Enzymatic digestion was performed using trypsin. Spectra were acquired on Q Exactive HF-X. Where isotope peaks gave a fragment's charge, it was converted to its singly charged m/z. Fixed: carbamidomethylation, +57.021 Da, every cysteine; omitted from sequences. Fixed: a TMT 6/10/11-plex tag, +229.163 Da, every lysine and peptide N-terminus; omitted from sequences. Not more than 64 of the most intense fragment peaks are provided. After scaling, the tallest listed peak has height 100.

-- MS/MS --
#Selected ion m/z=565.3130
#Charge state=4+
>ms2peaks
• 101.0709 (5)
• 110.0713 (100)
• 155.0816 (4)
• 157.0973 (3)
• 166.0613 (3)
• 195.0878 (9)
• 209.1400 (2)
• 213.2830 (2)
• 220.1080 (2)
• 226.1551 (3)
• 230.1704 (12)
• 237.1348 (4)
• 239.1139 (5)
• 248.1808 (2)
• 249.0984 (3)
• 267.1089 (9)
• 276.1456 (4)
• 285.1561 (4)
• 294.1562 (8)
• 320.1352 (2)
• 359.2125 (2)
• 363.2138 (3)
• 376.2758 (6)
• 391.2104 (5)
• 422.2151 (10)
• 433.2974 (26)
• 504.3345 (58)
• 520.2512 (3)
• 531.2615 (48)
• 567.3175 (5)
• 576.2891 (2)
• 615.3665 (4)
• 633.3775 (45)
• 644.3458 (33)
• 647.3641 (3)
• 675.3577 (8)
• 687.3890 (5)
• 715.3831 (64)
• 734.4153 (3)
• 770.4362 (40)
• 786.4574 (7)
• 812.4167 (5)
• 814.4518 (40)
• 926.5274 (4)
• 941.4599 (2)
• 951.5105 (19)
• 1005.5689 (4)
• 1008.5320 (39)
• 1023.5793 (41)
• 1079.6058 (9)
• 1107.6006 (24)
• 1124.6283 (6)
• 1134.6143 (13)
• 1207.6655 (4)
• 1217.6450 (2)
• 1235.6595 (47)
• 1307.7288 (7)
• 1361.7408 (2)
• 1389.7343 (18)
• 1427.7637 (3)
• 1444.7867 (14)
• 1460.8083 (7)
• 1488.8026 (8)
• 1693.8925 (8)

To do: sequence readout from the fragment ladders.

Converting the precursor at m/z 565.3130 (4+) to neutral mass gives 2257.223 Da.

Stepping through the y ions from the C-terminus, beginning from water plus a proton (19.018):
y1 376.2758: +357.2580 = K(+229.16)
y2 433.2974: +57.0216 = G
y3 504.3345: +71.0371 = A
y4 633.3775: +129.0430 = E
y5 770.4362: +137.0587 = H
y? 926.5274: +156.0912 = a gap that fits R, or G + V (order open)
y? 1023.5793: +97.0519 = P
y? 1307.7288: +284.1495 = a gap that fits Q + R (order open)
y? 1444.7867: +137.0579 = H
Beyond the last y ion, up to the whole peptide (MH+): 813.44 = residues not identified by this step

b fragments, read from the N-terminus, starting with one proton (1.007):
b1 359.2125: +358.2052 = E with the terminal +229.16
b3 531.2615: +172.0490 = a gap that fits D + G (order open)
b4 644.3458: +113.0843 = L/I
b5 715.3831: +71.0373 = A
b6 814.4518: +99.0687 = V
b7 951.5105: +137.0587 = H
b8 1008.5320: +57.0215 = G
b9 1107.6006: +99.0686 = V
b10 1235.6595: +128.0589 = Q
b12 1389.7343: +154.0748 = a gap that fits G + P (order open)
b13 1488.8026: +99.0683 = V

Across the two ladders, b 1389.7343 to the complement of y 926.5274: 57.02 = G

So far the sequence reads E[172.0490]LAVHGVQPGVHEAGK, with masses in place of the unread parts. L = Leu or Ile.

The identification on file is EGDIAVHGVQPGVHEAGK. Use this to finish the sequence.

172.0490 = GD (calculated 172.048)
The peptide's calculated mass is 2257.222 Da.

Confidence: confident, 99%
Annotated peaks: 101.0709 immonium Q, 110.0713 immonium H, 155.0816 internal PG, 157.0973 internal GV, 195.0878 internal HG, 209.1400 internal VH-CO, 230.1704 tag ion, 237.1348 internal VH, 239.1139 internal HE-CO, 249.0984 internal HE-H2O, 267.1089 internal HE, 285.1561 internal GVQ, 294.1562 internal VHG, 359.2125 b_1+, 376.2758 y_1+, 391.2104 internal PGVH, 422.2151 internal HGVQ, 433.2974 y_2+, 504.3345 y_3+, 520.2512 internal PGVHE, 531.2615 b_3+, 567.3175 y_9-H2O++, 615.3665 y_4-H2O+, 633.3775 y_4+, 644.3458 b_4+, 687.3890 a_5+, 715.3831 b_5+, 770.4362 y_5+, 786.4574 a_6+, 814.4518 b_6+, 926.5274 y_7+, 951.5105 b_7+, 1005.5689 y_8-H2O+, 1008.5320 b_8+, 1023.5793 y_8+, 1079.6058 a_9+, 1107.6006 b_9+, 1134.6143 y_9-NH3+, 1207.6655 a_10+, 1217.6450 b_10-H2O+, 1235.6595 b_10+, 1307.7288 y_11+, 1361.7408 a_12+, 1389.7343 b_12+, 1427.7637 y_12-NH3+, 1444.7867 y_12+, 1460.8083 a_13+, 1488.8026 b_13+